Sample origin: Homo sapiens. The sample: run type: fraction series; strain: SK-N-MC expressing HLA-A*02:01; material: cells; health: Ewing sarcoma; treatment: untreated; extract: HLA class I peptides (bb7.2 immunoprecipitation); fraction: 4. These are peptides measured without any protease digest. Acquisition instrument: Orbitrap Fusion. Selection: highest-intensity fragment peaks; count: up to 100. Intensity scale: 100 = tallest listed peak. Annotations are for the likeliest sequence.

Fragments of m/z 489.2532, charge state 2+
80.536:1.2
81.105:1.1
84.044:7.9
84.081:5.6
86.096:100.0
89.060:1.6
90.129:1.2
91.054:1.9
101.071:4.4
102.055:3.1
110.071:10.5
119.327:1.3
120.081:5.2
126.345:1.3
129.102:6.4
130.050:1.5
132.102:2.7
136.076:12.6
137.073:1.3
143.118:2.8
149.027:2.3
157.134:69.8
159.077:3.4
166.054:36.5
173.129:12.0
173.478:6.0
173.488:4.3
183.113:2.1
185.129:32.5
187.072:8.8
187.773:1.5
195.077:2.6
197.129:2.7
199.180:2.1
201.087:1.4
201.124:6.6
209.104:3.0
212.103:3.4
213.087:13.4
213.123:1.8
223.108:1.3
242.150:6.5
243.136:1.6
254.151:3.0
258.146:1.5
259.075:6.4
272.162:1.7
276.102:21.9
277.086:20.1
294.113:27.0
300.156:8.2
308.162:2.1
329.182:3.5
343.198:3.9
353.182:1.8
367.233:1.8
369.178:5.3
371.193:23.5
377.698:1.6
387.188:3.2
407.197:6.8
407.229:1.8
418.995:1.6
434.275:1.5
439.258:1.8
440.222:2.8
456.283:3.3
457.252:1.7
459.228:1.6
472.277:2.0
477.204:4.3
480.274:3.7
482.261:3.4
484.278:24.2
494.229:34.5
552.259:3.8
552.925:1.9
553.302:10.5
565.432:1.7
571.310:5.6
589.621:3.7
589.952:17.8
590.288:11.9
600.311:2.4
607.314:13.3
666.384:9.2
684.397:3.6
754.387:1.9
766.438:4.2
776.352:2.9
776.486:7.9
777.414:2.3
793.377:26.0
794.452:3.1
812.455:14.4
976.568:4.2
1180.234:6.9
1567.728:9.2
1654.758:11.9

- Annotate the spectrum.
  166.05 y1; 294.11 y2; 407.20 y3; 494.23 y4; 607.31 y5; 793.38 y7; 185.13 b2; 242.15 b3; 371.19 b4; 484.28 b5; 571.31 b6; 684.40 b7; 812.46 b8; 276.10 y2-18; 277.09 y2-17; 477.20 y4-17; 590.29 y5-17; 776.35 y7-17; 353.18 b4-18; 553.30 b6-18; 666.38 b7-18; 157.13 a2; 343.20 a4; 456.28 a5; 457.25 precursor-64^2+; 159.08 int(GE-28); 173.13 int(IS-28); 183.11 int(IS-18); 187.07 int(GE); 201.12 int(IS); 243.14 int(EI); 300.16 int(IGE); 329.18 int(SIQ); 387.19 int(GEIS); 84.04 imm(E-18); 86.10 imm(L/I); 101.07 imm(Q); 102.06 imm(E)

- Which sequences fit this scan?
  1. AIGEISIQM(+15.99) [almost certain, 99%]

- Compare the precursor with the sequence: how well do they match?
  Error +2.0 ppm vs. calculated m/z 489.2522.

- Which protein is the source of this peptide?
  Transportin-1 (TNPO1, Q92973), residues 739 to 747.